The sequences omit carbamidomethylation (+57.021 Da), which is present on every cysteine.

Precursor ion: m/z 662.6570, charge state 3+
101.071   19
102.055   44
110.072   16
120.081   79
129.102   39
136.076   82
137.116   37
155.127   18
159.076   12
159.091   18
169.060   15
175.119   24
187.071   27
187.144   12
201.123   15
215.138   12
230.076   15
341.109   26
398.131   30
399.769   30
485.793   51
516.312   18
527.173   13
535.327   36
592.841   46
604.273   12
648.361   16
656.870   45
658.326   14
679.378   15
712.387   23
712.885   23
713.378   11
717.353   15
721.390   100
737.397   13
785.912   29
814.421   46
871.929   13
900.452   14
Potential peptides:
1) EGGDGEEQDVGDAGRLLLR 99%
Formula: C80H132N26O33
Calculated mass: 1984.9450 Da
Intensity explained: 62%
Backbone bonds with an ion: 11 of 18
Protein's organism: Homo sapiens
Order not shown by the fragments: E1-G2, G11-D12, A13-L18
Fragment annotation: 175.12 [y1+], 399.77 [y7++], 485.79 [y9++], 535.33 [y10++], 592.84 [y11++], 656.87 [y12++], 721.39 [y13++], 785.91 [y14++], 814.42 [y15++], 871.93 [y16++], 900.45 [y17++], 187.07 [b2+], 648.36 [y12-NH3++], 712.39 [y13-H2O++], 712.89 [y13-NH3++], 169.06 [b2-H2O+], 341.11 [b4-H2O+], 398.13 [b5-H2O+], 527.17 [b6-H2O+], 102.06 [a1+], 159.08 [a2+], 230.08 [internal GGD], 101.07 [Imm-Q]

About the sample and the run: The sample comes from Homo sapiens. Sample conditions: material: prostate tissue (FFPE radical prostatectomy); extract: whole cell protein extract, SAX fractionated; method: Super-SILAC spike-in reference, Q Exactive. Digest: trypsin. Fragmented by HCD.